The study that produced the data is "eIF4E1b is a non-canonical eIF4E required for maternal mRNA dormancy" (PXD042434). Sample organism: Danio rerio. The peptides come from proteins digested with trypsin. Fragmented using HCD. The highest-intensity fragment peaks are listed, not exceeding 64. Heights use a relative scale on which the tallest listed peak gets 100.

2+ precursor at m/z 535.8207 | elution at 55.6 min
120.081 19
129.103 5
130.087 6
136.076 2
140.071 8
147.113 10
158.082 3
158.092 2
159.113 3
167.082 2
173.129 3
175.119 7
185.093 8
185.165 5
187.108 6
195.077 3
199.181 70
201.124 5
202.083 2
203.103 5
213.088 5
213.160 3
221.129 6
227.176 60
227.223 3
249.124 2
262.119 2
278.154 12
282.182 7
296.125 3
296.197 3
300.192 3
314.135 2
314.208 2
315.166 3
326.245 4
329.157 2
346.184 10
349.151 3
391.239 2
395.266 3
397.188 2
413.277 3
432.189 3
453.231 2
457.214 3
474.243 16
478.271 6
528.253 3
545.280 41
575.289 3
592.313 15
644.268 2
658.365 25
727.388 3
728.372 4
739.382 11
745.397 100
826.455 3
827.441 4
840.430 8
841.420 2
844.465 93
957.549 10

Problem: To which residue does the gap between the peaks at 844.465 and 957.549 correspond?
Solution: The interval measures 113.084 and matches leucine or isoleucine (L/I), residue mass 113.084.

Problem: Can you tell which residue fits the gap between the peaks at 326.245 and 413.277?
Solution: A gap of 87.032 fits serine (S), residue mass 87.032.

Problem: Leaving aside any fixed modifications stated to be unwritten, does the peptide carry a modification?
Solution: The answer is no.

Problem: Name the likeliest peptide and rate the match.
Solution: LLVSLAQGNR
Confidence: high, 99%

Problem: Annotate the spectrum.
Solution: y1-NH3 = 158.092 | int VS-CO = 159.113 | int SL-CO = 173.129 | y1 = 175.119 | int LV-CO = 185.165 | int VS = 187.108 | a2 = 199.181 | int SL = 201.124 | int LV = 213.160 | b2 = 227.176 | int LVS-H2O = 282.182 | int LVS = 300.192 | b3 = 326.245 | y3-NH3 = 329.157 | y3 = 346.184 | b4-H2O = 395.266 | b4 = 413.277 | y4-NH3 = 457.214 | y4 = 474.243 | y5-NH3 = 528.253 | y5 = 545.280 | y6 = 658.365 | y7-H2O = 727.388 | y7-NH3 = 728.372 | y7 = 745.397 | y8-H2O = 826.455 | y8-NH3 = 827.441 | y8 = 844.465 | y9 = 957.549

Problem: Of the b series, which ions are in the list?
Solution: b2, b3 and b4.